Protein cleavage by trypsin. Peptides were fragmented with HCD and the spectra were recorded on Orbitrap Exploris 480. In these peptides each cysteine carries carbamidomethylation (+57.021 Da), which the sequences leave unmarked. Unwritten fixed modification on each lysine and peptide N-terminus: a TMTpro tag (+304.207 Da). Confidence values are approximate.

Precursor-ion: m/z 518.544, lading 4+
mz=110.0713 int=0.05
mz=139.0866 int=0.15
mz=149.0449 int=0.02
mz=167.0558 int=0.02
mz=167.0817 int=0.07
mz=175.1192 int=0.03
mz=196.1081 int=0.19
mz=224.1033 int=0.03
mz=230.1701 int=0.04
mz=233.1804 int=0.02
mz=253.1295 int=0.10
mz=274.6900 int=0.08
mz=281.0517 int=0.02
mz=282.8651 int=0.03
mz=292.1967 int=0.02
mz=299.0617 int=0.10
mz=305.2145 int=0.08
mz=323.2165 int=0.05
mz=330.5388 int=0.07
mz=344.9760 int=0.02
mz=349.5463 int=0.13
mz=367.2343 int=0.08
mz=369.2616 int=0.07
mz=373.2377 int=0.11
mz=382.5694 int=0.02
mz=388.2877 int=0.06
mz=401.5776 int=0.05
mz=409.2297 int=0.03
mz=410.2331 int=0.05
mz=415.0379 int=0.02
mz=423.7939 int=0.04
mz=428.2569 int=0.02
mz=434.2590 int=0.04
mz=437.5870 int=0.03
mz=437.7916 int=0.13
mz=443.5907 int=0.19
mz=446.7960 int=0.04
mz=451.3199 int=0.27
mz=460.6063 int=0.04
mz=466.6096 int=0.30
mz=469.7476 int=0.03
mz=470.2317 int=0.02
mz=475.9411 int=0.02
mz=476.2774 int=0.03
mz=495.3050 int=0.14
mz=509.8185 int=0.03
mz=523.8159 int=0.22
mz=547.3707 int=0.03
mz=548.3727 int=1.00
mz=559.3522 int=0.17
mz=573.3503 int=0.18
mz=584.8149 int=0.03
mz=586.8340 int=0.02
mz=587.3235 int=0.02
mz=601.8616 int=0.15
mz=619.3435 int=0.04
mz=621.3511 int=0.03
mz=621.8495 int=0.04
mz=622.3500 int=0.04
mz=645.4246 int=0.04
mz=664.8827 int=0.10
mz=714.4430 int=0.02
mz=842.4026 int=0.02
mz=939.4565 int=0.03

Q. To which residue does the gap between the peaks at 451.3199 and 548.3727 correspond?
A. Observed difference: 97.0528. Matching residue: proline (P). Residue mass: 97.0528.

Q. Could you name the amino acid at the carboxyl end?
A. Lysine, i.e. K.

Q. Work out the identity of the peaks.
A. 451.3199 [y1 +K]; 548.3727 [y2 +P]; 274.6900 [y2^2]; 645.4246 [y3 +P]; 323.2165 [y3^2]; 369.2616 [b1^2 +K]; 495.3050 [b3^2 +DH]; 330.5388 [b3^3]; 601.8616 [b5^2 +NV]; 401.5776 [b5^3]; 714.4430 [y4-H3PO4]; 664.8827 [b7-H3PO4^2]; 110.0713 [imm(H)]; 305.2145 [intact tag]

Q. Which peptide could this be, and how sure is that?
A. KDHNVGS[+79.9663]PPK (0.99)

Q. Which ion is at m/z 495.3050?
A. What appears at m/z 495.3050 is b3^2, namely the first 3 residues (KDH), charge 2+.

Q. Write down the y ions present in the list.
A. y1, y2 and y3.

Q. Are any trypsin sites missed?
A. 1 (after K1).